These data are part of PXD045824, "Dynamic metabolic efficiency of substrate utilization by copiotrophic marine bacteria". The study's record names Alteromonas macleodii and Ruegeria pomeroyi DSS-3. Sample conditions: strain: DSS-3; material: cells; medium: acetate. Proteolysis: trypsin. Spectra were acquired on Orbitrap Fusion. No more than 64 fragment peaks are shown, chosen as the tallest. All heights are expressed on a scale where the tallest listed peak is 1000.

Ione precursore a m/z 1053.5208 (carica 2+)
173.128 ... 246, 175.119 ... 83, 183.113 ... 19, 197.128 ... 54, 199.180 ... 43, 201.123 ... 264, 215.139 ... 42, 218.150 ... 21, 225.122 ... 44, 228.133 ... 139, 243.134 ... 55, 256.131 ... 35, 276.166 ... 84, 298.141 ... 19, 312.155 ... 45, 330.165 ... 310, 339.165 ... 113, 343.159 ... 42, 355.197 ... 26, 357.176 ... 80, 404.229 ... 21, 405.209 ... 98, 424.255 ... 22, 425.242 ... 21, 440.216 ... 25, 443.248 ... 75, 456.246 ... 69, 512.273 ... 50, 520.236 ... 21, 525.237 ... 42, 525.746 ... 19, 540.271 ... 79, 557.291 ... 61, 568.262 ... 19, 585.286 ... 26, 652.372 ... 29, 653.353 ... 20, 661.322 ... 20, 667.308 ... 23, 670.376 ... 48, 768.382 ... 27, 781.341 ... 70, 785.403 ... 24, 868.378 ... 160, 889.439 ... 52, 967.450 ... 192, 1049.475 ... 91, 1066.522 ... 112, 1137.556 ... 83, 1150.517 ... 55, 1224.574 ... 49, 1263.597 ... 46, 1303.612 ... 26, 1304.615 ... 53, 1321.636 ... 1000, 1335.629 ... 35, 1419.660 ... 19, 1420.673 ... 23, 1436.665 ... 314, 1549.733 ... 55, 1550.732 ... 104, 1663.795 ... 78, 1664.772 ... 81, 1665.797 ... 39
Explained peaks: {"a2+": 173.128, "y1+": 175.119, "b2-H2O+": 183.113, "b2+": 201.123, "EL-CO internal": 215.139, "EL-H2O internal": 225.122, "LN internal": 228.133, "EL internal": 243.134, "y2+": 276.166, "b3-H2O+": 312.155, "b3+": 330.165, "ELN-H2O internal": 339.165, "NLD internal": 343.159, "PSAV internal": 355.197, "ELN internal": 357.176, "y3+": 405.209, "b4-H2O+": 425.242, "NLDP internal": 440.216, "b4+": 443.248, "VELN internal": 456.246, "y4+": 520.236, "b5-NH3+": 540.271, "b5+": 557.291, "b6-H2O+": 652.372, "b6-NH3+": 653.353, "y12++": 661.322, "y5+": 667.308, "b6+": 670.376, "b7-NH3+": 768.382, "y6+": 781.341, "b7+": 785.403, "y7+": 868.378, "y8+": 967.450, "y9+": 1066.522, "y10+": 1137.556, "y11+": 1224.574, "y12-H2O+": 1303.612, "y12-NH3+": 1304.615, "y12+": 1321.636, "y13+": 1436.665, "y14+": 1549.733, "y15+": 1663.795}
Putative IDs:
1) TVELNLDPSAVVSNFDETR (prob. 0.99)
Calculated monoisotopic mass: 2105.0277 Da; Precursor error: -0.3 ppm; Bond coverage: 17 of 18; Taxon: Ruegeria pomeroyi; Precursor neutral mass: 2105.027 Da